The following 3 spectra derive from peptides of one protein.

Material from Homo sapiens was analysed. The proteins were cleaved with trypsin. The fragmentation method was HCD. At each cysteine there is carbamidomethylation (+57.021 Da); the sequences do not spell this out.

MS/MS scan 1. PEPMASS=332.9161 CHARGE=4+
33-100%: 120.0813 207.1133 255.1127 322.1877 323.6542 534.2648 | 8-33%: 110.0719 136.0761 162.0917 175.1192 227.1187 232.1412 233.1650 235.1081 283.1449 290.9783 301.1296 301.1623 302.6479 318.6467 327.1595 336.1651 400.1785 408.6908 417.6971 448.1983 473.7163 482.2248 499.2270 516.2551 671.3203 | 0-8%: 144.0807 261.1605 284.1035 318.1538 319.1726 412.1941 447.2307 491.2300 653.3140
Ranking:
#1 SFLFYHSQSGR	99%
Fragment matches: {"110.0719": "Imm-H", "120.0813": "Imm-F", "136.0761": "Imm-Y", "175.1192": "y1+", "207.1133": "a2+", "232.1412": "y2+", "233.1650": "int FL-CO", "235.1081": "b2+", "261.1605": "int FL", "301.1296": "int YH", "301.1623": "y3-H2O+", "319.1726": "y3+", "327.1595": "y6-H2O++", "336.1651": "y6++", "408.6908": "y7-H2O++", "417.6971": "y7++", "447.2307": "y4+", "448.1983": "int FYH", "482.2248": "y8-H2O++", "491.2300": "y8++", "516.2551": "y5-H2O+", "534.2648": "y5+", "653.3140": "y6-H2O+", "671.3203": "y6+"}

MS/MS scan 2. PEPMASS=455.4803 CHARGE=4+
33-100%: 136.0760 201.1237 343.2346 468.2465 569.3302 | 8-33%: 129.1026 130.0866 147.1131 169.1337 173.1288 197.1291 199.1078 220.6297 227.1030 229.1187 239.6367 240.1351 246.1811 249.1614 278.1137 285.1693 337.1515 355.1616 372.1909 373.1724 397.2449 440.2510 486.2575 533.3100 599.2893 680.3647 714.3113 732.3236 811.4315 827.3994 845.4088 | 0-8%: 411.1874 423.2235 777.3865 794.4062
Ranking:
#1 EKDIMDLYNQPEPVK	99%
Fragment matches: {"129.1026": "y1-H2O+", "130.0866": "y1-NH3+", "136.0760": "Imm-Y", "147.1131": "y1+", "169.1337": "int PV-CO", "197.1291": "int PV", "199.1078": "int PE-CO", "201.1237": "int DI-CO", "227.1030": "int PE", "229.1187": "int DI", "240.1351": "b2-H2O+", "246.1811": "y2+", "278.1137": "int YN", "285.1693": "y5++", "343.2346": "y3+", "355.1616": "b3-H2O+", "373.1724": "b3+", "423.2235": "int PEPV", "468.2465": "b4-H2O+", "486.2575": "b4+", "569.3302": "y5+", "599.2893": "b5-H2O+", "680.3647": "y6-NH3+", "714.3113": "b6-H2O+", "732.3236": "b6+", "794.4062": "y7-NH3+", "811.4315": "y7+", "827.3994": "b7-H2O+", "845.4088": "b7+"}

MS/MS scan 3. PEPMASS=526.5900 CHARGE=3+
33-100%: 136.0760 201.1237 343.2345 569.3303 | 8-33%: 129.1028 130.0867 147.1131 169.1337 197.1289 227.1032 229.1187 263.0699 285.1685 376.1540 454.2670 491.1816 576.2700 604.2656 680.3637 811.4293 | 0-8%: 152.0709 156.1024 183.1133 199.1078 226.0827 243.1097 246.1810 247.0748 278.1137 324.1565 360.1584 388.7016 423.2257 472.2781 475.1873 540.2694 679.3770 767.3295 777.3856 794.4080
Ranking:
#1 DIM[Oxidation]DLYNQPEPVK	99%
Fragment matches: {"129.1028": "y1-H2O+", "130.0867": "y1-NH3+", "136.0760": "Imm-Y", "147.1131": "y1+", "169.1337": "int PV-CO", "197.1289": "int PV", "199.1078": "int PE-CO", "201.1237": "a2+", "227.1032": "int PE", "229.1187": "b2+", "243.1097": "int NQ", "246.1810": "y2+", "263.0699": "int M[Oxidation]D", "278.1137": "int YN", "285.1685": "y5++", "324.1565": "int PEP", "343.2345": "y3+", "376.1540": "b3+", "423.2257": "int PEPV", "454.2670": "y4-H2O+", "472.2781": "y4+", "491.1816": "b4+", "540.2694": "b5-CH4SO+", "569.3303": "y5+", "576.2700": "a5+", "604.2656": "b5+", "679.3770": "y6-H2O+", "680.3637": "y6-NH3+", "767.3295": "b6+", "794.4080": "y7-NH3+", "811.4293": "y7+"}

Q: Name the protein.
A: Interleukin-36 alpha (IL36A, Q9UHA7).

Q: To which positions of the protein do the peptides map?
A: EKDIMDLYNQPEPVK (89-103), DIMDLYNQPEPVK (91-103), SFLFYHSQSGR (104-114).

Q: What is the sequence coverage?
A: 16% of the sequence (26 out of 158 residues).